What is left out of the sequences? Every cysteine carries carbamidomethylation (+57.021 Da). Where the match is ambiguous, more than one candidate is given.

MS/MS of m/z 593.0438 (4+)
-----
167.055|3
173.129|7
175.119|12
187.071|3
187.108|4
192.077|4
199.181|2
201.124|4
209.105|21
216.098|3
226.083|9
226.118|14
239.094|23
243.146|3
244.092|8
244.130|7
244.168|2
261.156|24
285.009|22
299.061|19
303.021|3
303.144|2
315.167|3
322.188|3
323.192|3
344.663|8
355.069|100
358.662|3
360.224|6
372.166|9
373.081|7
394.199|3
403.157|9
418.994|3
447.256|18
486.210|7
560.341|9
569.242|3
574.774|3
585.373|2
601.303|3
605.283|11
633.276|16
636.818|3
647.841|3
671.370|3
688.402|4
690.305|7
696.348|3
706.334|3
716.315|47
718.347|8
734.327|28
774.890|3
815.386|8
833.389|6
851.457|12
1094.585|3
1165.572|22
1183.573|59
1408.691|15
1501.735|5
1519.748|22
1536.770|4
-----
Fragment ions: 716.315 = b7-H2O, 734.327 = b7, 261.156 = y2, 1519.748 = y13-NH3, 209.105 = b2, 447.256 = y4, 633.276 = b6, 1408.691 = y12, 851.457 = y7, 605.283 = a6, 372.166 = b3, 560.341 = y5, 815.386 = b8-H2O, 244.130 = y2-NH3, 486.210 = b5, 833.389 = b8, 360.224 = y3, 1536.770 = y13, 688.402 = y6, 358.662 = b7-H2O^2, 243.146 = y2-H2O, 671.370 = y6-NH3, 647.841 = y11^2, 315.167 = internal AN[Deamidated]K, 1094.585 = y9, 696.348 = y12-NH3^2, 706.334 = a7
Peptide: AHYGGFTVQNEAN[Deamidated]KYQISVNK, probable, 95%
Mods: deamidation on N13; Molecular formula: C105H157N29O34; Share of listed intensity explained: 43%; Backbone bonds with an ion: 15 of 20; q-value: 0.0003; Source protein: Fibrinogen beta chain (FGB, P02675); Species: Homo sapiens; Neutral mass: 2368.146 Da

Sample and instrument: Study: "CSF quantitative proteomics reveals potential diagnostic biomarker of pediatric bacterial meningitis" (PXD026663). The sample was obtained from Homo sapiens. Digestion: trypsin. Data acquired on Q Exactive. Where isotope peaks gave a fragment's charge, it was converted to its singly charged m/z.